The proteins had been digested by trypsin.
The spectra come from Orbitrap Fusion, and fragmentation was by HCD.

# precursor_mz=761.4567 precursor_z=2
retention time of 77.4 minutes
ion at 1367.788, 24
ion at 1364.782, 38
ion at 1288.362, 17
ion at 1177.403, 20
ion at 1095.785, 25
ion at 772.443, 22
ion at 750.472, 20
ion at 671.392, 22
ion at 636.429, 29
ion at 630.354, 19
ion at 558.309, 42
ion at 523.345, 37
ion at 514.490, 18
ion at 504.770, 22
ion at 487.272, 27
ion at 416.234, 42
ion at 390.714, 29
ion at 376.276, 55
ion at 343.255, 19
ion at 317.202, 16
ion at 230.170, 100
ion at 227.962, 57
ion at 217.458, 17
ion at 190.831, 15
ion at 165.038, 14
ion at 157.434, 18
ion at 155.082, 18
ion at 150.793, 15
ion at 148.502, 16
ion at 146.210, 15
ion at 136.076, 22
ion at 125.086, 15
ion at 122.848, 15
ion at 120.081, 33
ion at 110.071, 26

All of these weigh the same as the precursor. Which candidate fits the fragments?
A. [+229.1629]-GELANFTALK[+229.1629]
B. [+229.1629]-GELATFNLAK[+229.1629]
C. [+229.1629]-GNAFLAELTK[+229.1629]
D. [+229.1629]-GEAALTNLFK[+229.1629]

Option: D; peptide: [+229.1629]-GEAALTNLFK[+229.1629].

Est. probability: 99%
Peak assignments: imm F 120.08; cleaved tag 230.17; y1 376.28; b2 416.23; b3 487.27; y2 523.35; b4 558.31; y3 636.43; b5 671.39; y4 750.47; b6 772.44